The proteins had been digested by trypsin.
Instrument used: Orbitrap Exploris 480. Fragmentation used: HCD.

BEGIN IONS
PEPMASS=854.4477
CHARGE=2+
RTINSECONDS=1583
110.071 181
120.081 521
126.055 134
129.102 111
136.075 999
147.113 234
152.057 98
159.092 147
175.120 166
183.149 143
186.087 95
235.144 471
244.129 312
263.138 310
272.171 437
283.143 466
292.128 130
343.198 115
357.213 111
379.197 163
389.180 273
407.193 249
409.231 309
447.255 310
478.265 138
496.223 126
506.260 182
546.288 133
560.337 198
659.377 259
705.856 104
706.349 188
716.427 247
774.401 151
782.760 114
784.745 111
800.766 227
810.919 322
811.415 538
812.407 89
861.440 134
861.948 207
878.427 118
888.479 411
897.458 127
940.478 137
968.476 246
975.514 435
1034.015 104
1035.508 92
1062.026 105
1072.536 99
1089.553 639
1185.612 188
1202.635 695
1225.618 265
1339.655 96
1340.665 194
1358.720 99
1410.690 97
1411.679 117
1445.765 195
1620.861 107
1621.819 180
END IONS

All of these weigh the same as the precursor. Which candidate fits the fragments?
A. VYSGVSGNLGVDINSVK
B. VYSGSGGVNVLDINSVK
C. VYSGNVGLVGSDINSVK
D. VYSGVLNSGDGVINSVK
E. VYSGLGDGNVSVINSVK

D
Tally of matched b and y ions: 9 for A, 7 for B, 7 for C, 13 for D and 7 for E.

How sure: near certain, 99%
Peak assignments: 129.102 y1-H2O, 136.075 Y immonium, 147.113 y1, 235.144 a2, 244.129 SGV internal, 263.138 b2, 357.213 SGVL internal, 379.197 a4, 389.180 b4-H2O, 407.193 b4, 447.255 y4, 478.265 a5, 506.260 b5, 560.337 y5, 716.427 y7, 888.479 y9, 975.514 y10, 1072.536 y11-NH3, 1089.553 y11, 1185.612 y12-NH3, 1202.635 y12, 1358.720 y14, 1445.765 y15